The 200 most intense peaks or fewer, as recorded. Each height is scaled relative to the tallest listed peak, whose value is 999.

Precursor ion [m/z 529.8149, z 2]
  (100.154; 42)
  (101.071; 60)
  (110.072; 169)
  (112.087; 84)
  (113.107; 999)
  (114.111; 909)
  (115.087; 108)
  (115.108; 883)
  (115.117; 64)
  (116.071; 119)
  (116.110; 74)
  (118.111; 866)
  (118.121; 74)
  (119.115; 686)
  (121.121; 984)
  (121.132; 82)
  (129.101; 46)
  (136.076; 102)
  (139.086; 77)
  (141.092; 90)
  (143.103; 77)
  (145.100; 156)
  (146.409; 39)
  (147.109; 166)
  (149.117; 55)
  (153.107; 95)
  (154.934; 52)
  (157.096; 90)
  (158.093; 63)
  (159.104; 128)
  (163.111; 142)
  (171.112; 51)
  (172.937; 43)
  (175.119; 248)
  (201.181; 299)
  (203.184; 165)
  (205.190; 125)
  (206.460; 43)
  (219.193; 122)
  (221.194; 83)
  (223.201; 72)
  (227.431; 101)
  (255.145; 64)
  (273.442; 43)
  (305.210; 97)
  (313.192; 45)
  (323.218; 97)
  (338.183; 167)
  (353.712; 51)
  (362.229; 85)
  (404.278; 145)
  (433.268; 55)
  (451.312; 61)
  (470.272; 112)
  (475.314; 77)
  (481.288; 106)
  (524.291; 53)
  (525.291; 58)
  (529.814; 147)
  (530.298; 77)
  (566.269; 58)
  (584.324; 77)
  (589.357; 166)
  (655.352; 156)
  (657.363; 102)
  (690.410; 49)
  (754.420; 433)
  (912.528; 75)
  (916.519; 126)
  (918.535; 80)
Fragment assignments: 470.27: y4; 584.32: y5 +N; 655.35: y6 +A; 404.28: b1 +[+304.2054]-V; 475.31: b2 +A; 589.36: b3 +N; 255.15: y2-NH3; 529.81: p^2+; 112.09: immonium R-NH3; 305.21: whole tag; 113.11: tag reporter; 114.11: tag reporter; 115.11: tag reporter; 115.12: tag reporter; 116.11: tag reporter; 118.11: tag reporter; 118.12: tag reporter; 119.12: tag reporter; 121.12: tag reporter
Plausible peptides:
#1 [+304.2054]-VANPTRP, 0.70
#2 something unlisted, 0.30

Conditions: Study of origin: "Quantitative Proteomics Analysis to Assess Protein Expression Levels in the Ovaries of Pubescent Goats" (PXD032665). Origin (species): Capra hircus. Recorded for this sample: strain: Anhui white goat; material: ovary; itraq mix: prepubertal and pubertal ovaries. Protein digestion was performed with trypsin. Acquisition was done on Q Exactive HF.